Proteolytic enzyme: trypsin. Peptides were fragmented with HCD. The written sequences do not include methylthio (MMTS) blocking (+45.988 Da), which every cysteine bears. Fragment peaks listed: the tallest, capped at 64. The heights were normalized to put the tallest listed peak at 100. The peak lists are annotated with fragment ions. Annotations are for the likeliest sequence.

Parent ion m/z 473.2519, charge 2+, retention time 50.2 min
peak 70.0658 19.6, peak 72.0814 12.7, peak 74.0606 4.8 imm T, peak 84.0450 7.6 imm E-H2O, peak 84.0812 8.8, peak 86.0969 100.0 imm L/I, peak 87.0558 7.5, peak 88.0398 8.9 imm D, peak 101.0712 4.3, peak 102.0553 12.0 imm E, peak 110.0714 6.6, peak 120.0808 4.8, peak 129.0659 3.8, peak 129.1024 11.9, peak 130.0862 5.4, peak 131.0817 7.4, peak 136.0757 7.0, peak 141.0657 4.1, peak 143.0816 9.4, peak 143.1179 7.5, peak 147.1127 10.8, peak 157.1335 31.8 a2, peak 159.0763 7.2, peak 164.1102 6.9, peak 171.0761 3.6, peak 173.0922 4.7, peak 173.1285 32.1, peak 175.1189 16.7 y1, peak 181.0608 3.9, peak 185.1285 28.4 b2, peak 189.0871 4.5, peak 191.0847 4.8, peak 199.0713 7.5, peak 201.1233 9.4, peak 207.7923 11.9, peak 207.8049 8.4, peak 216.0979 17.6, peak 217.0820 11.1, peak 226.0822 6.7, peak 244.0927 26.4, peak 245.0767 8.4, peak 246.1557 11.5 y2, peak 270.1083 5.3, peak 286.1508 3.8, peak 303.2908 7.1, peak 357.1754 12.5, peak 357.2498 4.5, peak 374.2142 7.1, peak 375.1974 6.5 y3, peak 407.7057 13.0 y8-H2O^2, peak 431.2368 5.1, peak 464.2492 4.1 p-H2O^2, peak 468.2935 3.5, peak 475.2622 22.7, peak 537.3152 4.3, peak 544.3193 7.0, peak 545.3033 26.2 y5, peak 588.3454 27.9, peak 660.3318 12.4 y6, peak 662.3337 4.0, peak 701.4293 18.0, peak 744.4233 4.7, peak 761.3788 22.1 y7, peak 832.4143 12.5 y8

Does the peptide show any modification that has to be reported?
No, none to report.

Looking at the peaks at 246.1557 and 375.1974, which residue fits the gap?
That is a gap of 129.0417, so it matches glutamate (E) (residue mass 129.0426).

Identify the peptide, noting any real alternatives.
IATDGIEAR [99%]

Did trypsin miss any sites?
Zero.

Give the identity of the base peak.
Peak m/z 86.0969 -> imm L/I: the immonium ion of leucine or isoleucine.

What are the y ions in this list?
y1, y2, y3, y5, y6, y7 and y8.